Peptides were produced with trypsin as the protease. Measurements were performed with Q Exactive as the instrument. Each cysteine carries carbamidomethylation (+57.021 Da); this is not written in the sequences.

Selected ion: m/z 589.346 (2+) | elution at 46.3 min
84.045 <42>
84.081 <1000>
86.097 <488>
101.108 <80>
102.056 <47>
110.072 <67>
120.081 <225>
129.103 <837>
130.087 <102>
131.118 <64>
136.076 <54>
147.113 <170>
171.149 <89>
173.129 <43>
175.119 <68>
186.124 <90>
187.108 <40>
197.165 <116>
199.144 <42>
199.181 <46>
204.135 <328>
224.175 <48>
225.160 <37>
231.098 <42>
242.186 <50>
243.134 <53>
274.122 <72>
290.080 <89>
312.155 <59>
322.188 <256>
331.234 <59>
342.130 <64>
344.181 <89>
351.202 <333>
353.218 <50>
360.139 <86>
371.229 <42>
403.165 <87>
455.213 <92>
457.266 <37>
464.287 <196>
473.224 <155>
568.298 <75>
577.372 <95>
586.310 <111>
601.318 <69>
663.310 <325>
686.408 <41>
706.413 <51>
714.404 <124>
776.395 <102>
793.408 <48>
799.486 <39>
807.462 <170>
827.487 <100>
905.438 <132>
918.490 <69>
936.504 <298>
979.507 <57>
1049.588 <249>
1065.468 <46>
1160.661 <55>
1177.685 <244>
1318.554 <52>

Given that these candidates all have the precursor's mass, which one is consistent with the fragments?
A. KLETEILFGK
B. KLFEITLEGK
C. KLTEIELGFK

Answer: A

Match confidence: confident
Annotated peaks:
ion	m/z
y1	147.113
y2	204.135
y3	351.202
y4	464.287
y5	577.372
y6	706.413
y7	807.462
y8	936.504
y9	1049.588
b2	242.186
b3	371.229
b5	601.318
b6	714.404
b7	827.487
y1-H2O	129.103
y1-NH3	130.087
y2-H2O	186.124
y2-NH3	187.108
y8-H2O	918.490
b2-H2O	224.175
b2-NH3	225.160
b3-H2O	353.218
a1	101.108
a6	686.408
p	1177.685
int(ETE-H2O)	342.130
int(LET)	344.181
int(ETE)	360.139
int(TEIL)	457.266
int(LETE)	473.224
immonium E-H2O	84.045
immonium K-NH3	84.081
immonium L/I	86.097
immonium E	102.056
immonium F	120.081
Probable co-eluting peptide: ICEIPEDFR/2 at m/z 589.78, with y1 175.119, b2 274.122, y2 322.188, b3 403.165, y5 663.310, y6 776.395, y7 905.438, y8 1065.468